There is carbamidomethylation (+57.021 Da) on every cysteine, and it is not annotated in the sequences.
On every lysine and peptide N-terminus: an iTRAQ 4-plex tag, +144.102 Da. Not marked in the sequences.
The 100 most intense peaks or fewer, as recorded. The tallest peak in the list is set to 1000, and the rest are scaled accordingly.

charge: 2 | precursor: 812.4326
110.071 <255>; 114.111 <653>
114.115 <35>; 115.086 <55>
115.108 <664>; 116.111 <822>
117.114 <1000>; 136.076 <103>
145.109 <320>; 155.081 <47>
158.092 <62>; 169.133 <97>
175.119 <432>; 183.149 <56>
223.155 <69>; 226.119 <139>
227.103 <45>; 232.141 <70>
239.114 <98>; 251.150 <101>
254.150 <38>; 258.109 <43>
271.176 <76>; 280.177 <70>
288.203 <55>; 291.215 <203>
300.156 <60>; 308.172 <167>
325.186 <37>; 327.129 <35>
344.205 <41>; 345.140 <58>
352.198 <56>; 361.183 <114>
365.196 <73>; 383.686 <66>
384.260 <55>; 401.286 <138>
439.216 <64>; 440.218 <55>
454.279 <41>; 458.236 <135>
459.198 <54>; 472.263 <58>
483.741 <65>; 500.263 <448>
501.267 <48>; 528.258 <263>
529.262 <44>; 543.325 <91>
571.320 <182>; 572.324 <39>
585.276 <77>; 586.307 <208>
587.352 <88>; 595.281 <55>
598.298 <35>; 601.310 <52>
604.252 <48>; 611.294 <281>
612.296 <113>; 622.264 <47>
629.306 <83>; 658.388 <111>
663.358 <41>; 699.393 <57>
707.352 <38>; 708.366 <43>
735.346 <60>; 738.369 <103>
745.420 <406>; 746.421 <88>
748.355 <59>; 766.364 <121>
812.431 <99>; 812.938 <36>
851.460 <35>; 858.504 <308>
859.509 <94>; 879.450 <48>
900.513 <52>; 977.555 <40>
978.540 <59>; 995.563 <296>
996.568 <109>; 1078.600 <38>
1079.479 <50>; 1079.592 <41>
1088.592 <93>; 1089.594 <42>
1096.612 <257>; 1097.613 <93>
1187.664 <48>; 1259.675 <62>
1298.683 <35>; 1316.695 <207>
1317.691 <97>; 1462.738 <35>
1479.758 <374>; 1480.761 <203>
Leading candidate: YGYTHLSAGELLR
Confidence in the match: 0.99
Modified residues: only the fixed ones
Mass error: -2.0 ppm
Protein match: UMP-CMP kinase (Cmpk1, Q9DBP5)
Position in protein: 27-39
Observed mass: 1622.851 Da
Fragment annotation: 110.07 -> immonium H; 114.11 -> reporter; 114.12 -> reporter; 115.11 -> reporter; 116.11 -> reporter; 117.11 -> reporter; 136.08 -> immonium Y; 145.11 -> tag ion; 158.09 -> y1-NH3+; 175.12 -> y1+; 223.16 -> int(HL-CO); 239.11 -> int(TH); 251.15 -> int(HL); 258.11 -> int(AGE); 271.18 -> y2-NH3+; 280.18 -> a1+; 288.20 -> y2+; 300.16 -> int(GEL); 308.17 -> b1+; 345.14 -> int(SAGE); 352.20 -> int(THL); 365.20 -> b2+; 384.26 -> y3-NH3+; 401.29 -> y3+; 459.20 -> int(GYTH); 483.74 -> b7++; 500.26 -> a3+; 501.27 -> a3+ isotope; 528.26 -> b3+; 529.26 -> b3+ isotope; 587.35 -> y5+; 601.31 -> a4+; 611.29 -> b4-H2O+; 612.30 -> b4-H2O+ isotope; 629.31 -> b4+; 658.39 -> y6+; 738.37 -> a5+; 745.42 -> y7+; 746.42 -> y7+ isotope; 748.36 -> b5-H2O+; 766.36 -> b5+; 812.43 -> precursor++; 812.94 -> precursor++ isotope; 858.50 -> y8+; 859.51 -> y8+ isotope; 879.45 -> b6+; 977.56 -> y9-H2O+; 978.54 -> y9-NH3+; 995.56 -> y9+; 996.57 -> y9+ isotope; 1078.60 -> y10-H2O+; 1079.59 -> y10-NH3+; 1096.61 -> y10+; 1097.61 -> y10+ isotope; 1259.68 -> y11+; 1298.68 -> y12-H2O+; 1316.70 -> y12+; 1317.69 -> y12+ isotope

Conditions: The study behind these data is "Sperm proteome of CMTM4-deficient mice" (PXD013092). Sample origin: Mus musculus. Recorded for this sample: material: sperm; itraq mix: Cmtm4 knockout and wild type. The digest was prepared with trypsin. Spectrometer: Q Exactive.